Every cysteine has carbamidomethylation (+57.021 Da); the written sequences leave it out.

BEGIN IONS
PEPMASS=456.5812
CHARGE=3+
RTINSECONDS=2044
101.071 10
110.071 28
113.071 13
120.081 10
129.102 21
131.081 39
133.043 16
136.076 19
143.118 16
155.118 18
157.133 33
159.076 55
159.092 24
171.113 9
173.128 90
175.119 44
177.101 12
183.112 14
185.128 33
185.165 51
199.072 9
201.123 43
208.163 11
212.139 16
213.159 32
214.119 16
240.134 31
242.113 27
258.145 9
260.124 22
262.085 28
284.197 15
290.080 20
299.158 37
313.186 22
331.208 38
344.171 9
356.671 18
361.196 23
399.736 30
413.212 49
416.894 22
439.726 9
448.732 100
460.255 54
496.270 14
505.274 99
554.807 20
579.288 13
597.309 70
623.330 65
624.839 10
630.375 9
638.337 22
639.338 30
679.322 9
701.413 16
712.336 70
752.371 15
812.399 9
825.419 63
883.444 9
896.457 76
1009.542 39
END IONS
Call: TGTVLALDHEGVR
P(correct): 0.99
Chemical formula: C58H98N18O20 | Calculated monoisotopic mass: 1366.7205 Da | Precursor error: +0.9 ppm | Intensity explained: 70% | Bond coverage: 10 of 12 | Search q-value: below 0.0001 | Source protein: ornithine aminotransferase (RAM_13640, A0A9R0U821) | Organism: Amycolatopsis mediterranei | Observed mass: 1366.722 Da
What each peak is: 110.071 is imm H; 131.081 is a2; 157.133 is LA-CO internal; 159.076 is b2; 173.128 is TV-CO internal; 175.119 is y1; 183.112 is TV-H2O internal; 185.128 is LA internal; 185.165 is VL-CO internal; 201.123 is TV internal; 213.159 is VL internal; 240.134 is GTV-H2O internal; 242.113 is b3-H2O; 258.145 is GTV internal; 260.124 is b3; 284.197 is VLA internal; 299.158 is y5^2; 331.208 is y3; 356.671 is y6^2; 413.212 is y7^2; 439.726 is y8-H2O^2; 448.732 is y8^2; 460.255 is y4; 496.270 is y9-H2O^2; 505.274 is y9^2; 554.807 is y10^2; 597.309 is y5; 624.839 is y12-H2O^2; 712.336 is y6; 825.419 is y7; 896.457 is y8; 1009.542 is y9

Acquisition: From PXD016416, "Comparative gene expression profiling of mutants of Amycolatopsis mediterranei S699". The sample was taken from Amycolatopsis mediterranei S699. Enzyme used for proteolysis: trypsin. Measured on Q Exactive.